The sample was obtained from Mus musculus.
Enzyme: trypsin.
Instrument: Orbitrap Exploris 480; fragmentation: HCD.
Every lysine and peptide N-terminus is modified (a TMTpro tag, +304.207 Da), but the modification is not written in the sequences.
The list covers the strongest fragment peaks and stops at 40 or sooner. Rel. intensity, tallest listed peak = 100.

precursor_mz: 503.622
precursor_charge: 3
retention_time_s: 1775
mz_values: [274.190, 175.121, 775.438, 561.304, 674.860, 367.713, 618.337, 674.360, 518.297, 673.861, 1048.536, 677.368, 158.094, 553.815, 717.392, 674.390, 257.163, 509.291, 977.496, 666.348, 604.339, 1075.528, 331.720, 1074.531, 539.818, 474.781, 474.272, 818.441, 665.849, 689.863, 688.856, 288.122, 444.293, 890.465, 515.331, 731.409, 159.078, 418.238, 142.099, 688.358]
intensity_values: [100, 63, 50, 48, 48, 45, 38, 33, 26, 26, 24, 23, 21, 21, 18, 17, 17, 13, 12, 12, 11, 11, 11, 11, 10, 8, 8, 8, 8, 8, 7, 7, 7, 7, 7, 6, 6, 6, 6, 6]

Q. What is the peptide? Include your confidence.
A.
* RASDTLSAEVR (confidence 99%)

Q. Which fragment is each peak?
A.
* 175.12 = y1
* 274.19 = y2
* 474.27 = y4
* 561.30 = y5
* 674.39 = y6
* 775.44 = y7
* 890.47 = y8
* 977.50 = y9
* 1048.54 = y10
* 367.71 = b4(2+)
* 418.24 = b5(2+)
* 474.78 = b6(2+)
* 518.30 = b7(2+)
* 553.82 = b8(2+)
* 618.34 = b9(2+)
* 158.09 = y1-17
* 257.16 = y2-17
* 515.33 = b2-17
* 717.39 = b4-17
* 818.44 = b5-17
* 509.29 = b7-18(2+)
* 159.08 = int. AS
* 288.12 = int. SAE

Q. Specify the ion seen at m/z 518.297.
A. m/z 518.297: b7(2+), the first 7 residues (RASDTLS), charge 2+.

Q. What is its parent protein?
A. Spectrin beta chain (Sptbn4, Q8VIE5), residues 2159 to 2169.

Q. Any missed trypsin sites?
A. Missed cleavage count: 1; located after R1.